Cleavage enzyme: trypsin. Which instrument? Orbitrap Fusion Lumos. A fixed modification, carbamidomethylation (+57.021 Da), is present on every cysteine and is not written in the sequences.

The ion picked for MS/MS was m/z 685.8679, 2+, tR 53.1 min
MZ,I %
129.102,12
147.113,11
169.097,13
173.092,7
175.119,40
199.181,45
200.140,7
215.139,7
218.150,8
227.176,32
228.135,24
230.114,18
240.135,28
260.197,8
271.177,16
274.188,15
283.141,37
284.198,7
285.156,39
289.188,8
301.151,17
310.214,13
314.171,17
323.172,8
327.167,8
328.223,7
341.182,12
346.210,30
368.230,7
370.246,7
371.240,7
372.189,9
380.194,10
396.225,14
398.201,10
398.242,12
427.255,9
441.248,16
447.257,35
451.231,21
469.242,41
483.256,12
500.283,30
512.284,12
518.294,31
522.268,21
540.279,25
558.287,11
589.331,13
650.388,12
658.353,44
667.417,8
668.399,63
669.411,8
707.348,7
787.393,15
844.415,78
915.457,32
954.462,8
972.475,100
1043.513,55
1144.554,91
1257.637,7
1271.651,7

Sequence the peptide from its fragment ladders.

At charge 2+, a precursor m/z of 685.8679 gives a neutral mass of 1369.721 Da.

Reading from the C-terminal end, the y series starts at water plus a proton (19.018):
y1 175.119: +156.101 = R
y2 274.188: +99.069 = V
y4 500.283: +226.095 = a mass that would fit E + P
y6 658.353: +158.070 = a mass that would fit A + S, or G + T
y7 787.393: +129.040 = E
y8 844.415: +57.022 = G
y9 915.457: +71.042 = A
y10 972.475: +57.018 = G
y11 1043.513: +71.038 = A
y12 1144.554: +101.041 = T
y13 1257.637: +113.083 = L/I
MH+ minus the last y ion: 113.09 = L/I

Series: b; read from: N-terminus; start: a proton (1.007):
b2 227.176: +226.169 = maybe L/I + L/I
b3 328.223: +101.047 = T

The steps fix LLTAGAGE<158.070><226.095>VR, where a mass stands for residues that they leave open. Mass does not tell L from I, so L stands for either.

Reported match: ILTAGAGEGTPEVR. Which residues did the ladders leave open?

158.070 Da is GT, whose residues add up to 158.069.
226.095 Da is PE, whose residues add up to 226.095.
The peptide's calculated mass is 1369.720 Da.

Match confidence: 0.99
Ions assigned: 175.119 [y1] | 274.188 [y2] | 500.283 [y4] | 658.353 [y6] | 787.393 [y7] | 844.415 [y8] | 915.457 [y9] | 972.475 [y10] | 1043.513 [y11] | 1144.554 [y12] | 1257.637 [y13] | 227.176 [b2] | 328.223 [b3] | 483.256 [y4-NH3] | 954.462 [y10-H2O] | 310.214 [b3-H2O] | 199.181 [a2] | 173.092 [TA internal] | 215.139 [LT internal] | 230.114 [TAG internal] | 301.151 [TAGA internal]